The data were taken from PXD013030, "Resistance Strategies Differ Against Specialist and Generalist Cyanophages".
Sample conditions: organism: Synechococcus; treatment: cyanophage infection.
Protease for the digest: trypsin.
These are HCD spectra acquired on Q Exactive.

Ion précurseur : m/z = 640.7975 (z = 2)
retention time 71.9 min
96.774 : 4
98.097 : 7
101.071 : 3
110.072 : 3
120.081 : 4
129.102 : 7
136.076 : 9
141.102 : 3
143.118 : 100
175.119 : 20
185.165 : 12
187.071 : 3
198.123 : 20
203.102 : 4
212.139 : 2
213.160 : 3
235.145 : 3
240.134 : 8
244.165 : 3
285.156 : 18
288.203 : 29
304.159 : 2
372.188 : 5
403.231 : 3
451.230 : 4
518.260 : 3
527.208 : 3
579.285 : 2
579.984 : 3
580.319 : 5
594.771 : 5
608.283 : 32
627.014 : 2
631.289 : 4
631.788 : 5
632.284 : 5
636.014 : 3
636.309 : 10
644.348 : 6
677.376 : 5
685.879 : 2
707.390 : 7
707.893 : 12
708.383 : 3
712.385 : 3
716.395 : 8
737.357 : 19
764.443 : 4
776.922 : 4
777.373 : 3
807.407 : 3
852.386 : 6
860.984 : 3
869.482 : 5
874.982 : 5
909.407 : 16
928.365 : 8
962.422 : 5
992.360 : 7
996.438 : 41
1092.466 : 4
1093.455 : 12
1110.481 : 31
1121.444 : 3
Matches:
1. (cam)-INSGDTGQFER (0.80)
Precursor neutral mass: 1279.580 Da
Ions assigned: 101.07 immonium Q, 120.08 immonium F, 143.12 a1+, 175.12 y1+, 285.16 b2+, 304.16 y2+, 372.19 b3+, 451.23 y3+, 527.21 b5-NH3+, 579.29 y4+, 631.79 prec-H2O++, 632.28 prec-NH3++, 636.31 y5+, 737.36 y6+, 852.39 y7+, 909.41 y8+, 996.44 y9+, 1092.47 y10-H2O+, 1093.46 y10-NH3+, 1110.48 y10+